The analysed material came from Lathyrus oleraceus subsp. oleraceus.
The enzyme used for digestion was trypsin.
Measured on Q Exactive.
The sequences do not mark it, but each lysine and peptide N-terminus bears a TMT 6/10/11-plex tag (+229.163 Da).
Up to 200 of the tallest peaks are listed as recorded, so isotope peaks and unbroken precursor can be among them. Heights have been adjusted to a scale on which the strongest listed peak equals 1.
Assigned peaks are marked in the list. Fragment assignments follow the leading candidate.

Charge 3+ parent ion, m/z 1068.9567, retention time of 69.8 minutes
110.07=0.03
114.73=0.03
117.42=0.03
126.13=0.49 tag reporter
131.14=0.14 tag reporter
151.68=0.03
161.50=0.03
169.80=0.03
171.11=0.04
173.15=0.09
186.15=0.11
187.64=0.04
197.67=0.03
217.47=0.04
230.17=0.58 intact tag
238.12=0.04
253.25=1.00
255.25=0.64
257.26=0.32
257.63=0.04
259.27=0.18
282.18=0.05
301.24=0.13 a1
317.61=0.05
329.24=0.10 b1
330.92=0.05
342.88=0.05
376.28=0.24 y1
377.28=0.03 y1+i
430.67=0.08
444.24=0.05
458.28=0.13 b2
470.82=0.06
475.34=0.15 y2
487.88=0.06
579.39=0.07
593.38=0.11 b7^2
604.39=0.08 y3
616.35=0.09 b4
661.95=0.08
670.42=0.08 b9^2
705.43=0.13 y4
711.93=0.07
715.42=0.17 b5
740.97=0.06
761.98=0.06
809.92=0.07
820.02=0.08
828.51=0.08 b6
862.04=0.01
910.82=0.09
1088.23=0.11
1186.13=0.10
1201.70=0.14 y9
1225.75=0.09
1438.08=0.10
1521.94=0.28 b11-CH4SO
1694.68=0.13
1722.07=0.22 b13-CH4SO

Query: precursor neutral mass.
First m/z − 1.00728, then × 3: 3203.848 Da.

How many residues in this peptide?
24 amino acid residues.

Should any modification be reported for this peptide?
Yes, this peptide carries oxidation on M10.

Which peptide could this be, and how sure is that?
VETGVIKPGM(ox)VVTFAPTGLQTEVK [99%]

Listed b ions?
b1, b2, b4, b5, b6, b7 and b9.

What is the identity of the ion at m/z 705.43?
The ion observed at m/z 705.43 is y4. It represents the last 4 residues (TEVK), charge 1+.

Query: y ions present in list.
y1, y2, y3, y4 and y9.

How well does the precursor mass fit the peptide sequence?
The deviation from the calculated m/z of 1068.9555 is +1.1 ppm.